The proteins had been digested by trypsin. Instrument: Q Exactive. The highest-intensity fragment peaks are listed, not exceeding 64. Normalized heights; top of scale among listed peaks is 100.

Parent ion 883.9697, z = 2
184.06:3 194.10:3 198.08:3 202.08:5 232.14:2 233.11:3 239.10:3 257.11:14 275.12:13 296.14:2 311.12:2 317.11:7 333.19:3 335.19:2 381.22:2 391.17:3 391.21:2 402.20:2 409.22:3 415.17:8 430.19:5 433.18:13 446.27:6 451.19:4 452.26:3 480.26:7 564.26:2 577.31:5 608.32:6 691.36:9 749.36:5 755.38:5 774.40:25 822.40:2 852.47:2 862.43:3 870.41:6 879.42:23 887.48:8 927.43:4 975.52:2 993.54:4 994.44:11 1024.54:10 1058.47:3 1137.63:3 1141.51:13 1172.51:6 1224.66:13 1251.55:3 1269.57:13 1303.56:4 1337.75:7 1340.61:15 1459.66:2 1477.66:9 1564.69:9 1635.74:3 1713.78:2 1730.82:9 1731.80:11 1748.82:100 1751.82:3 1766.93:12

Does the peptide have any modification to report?
No.

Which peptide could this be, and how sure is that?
{"NSDIISLHLPLNDSTK": "confident, 99%"}

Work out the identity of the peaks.
335.19 y3+; 564.26 y5+; 774.40 y7+; 887.48 y8+; 1024.54 y9+; 1137.63 y10+; 1224.66 y11+; 1337.75 y12+; 202.08 b2+; 317.11 b3+; 430.19 b4+; 993.54 b9+; 975.52 b9-H2O+; 402.20 a4+; 1766.93 p+

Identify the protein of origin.
4-phosphoerythronate dehydrogenase (pdxB, A0A0B7GYK1, Treponema phagedenis), residues 198 to 213.